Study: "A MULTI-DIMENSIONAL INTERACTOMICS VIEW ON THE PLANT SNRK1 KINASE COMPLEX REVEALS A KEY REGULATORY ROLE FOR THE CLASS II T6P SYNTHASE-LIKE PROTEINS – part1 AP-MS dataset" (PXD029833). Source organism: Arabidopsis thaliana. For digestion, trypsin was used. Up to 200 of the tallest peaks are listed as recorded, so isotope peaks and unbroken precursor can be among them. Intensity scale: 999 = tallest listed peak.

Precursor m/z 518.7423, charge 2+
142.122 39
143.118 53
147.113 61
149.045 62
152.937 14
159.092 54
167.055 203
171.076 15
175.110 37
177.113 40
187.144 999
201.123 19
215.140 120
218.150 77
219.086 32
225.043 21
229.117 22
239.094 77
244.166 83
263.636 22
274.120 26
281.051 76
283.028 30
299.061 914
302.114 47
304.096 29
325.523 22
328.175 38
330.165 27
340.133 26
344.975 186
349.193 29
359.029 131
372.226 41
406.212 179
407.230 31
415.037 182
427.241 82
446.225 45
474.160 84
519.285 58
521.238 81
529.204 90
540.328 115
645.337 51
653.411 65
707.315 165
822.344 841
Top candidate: TIDWDGMAK, probability 99%
Elemental formula: C45H69N11O15S
Monoisotopic mass: 1035.4695 Da
Error: +0.5 ppm
Bonds covered: 7 of 8
Measured neutral mass: 1035.470 Da
Assigned peaks: y1 = 147.113, imm. W = 159.092, a2 = 187.144, y2-NH3 = 201.123, b2 = 215.140, y2 = 218.150, int. ID = 229.117, int. DW-CO = 274.120, int. DW = 302.114, int. DGM = 304.096, b3 = 330.165, y3 = 349.193, y4 = 406.212, int. DWDG = 474.160, y5 = 521.238, y6 = 707.315, y7 = 822.344